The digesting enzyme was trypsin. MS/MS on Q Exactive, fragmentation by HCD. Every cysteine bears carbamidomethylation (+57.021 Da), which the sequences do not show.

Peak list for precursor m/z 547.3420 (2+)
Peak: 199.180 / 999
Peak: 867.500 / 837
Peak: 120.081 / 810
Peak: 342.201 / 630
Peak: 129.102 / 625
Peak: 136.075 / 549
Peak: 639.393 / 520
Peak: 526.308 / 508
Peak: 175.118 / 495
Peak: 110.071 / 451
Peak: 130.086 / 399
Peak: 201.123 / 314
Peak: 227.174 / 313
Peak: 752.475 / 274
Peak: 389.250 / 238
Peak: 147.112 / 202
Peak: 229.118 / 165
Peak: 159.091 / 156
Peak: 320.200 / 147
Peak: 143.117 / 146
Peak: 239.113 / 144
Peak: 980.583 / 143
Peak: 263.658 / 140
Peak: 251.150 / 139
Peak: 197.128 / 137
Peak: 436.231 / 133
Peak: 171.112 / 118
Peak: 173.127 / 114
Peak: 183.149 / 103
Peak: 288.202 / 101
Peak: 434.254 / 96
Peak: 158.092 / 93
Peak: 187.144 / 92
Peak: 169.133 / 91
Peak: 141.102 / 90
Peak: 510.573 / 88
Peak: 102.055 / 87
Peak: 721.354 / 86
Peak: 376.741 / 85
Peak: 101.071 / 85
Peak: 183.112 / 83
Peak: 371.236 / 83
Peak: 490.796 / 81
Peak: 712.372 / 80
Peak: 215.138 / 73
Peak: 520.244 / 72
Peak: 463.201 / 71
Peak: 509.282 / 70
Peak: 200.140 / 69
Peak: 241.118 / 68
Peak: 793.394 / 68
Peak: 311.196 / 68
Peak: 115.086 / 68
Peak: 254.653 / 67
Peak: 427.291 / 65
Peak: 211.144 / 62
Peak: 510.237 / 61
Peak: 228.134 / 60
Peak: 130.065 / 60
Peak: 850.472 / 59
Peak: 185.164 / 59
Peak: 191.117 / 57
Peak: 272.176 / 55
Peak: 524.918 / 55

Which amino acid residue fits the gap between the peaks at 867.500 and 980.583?
The gap comes to 113.083. The residue that fits is leucine or isoleucine (L/I), residue mass 113.084.

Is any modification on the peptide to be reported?
The answer is no.

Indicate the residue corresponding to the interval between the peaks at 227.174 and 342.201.
The distance between the peaks is 115.027, which fits the residue mass of aspartate (D), 115.027.

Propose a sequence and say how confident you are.
LLDILHTLR
P(correct): 0.99
Runners-up: n/a

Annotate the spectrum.
y1 +R = 175.12 | y2 +L = 288.20 | y3 +T = 389.25 | y4 +H = 526.31 | y4^2 = 263.66 | y5 +L = 639.39 | y5^2 = 320.20 | y6 +I = 752.48 | y6^2 = 376.74 | y7 +D = 867.50 | y7^2 = 434.25 | y8 +L = 980.58 | y8^2 = 490.80 | b2 +LL = 227.17 | b3 +D = 342.20 | y1-NH3 = 158.09 | y3-H2O = 371.24 | y4-NH3 = 509.28 | y4-H2O^2 = 254.65 | y5-H2O^2 = 311.20 | y7-NH3 = 850.47 | a2 = 199.18 | internal TL-CO = 187.14 | internal TL-H2O = 197.13 | internal LD-CO = 201.12 | internal TL = 215.14 | internal LD = 229.12 | internal HT = 239.11 | internal LH = 251.15 | immonium H = 110.07

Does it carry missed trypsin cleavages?
None were missed.

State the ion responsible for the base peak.
Identity of m/z 199.180: a2 - the first 2 residues (LL), charge 1+, minus CO.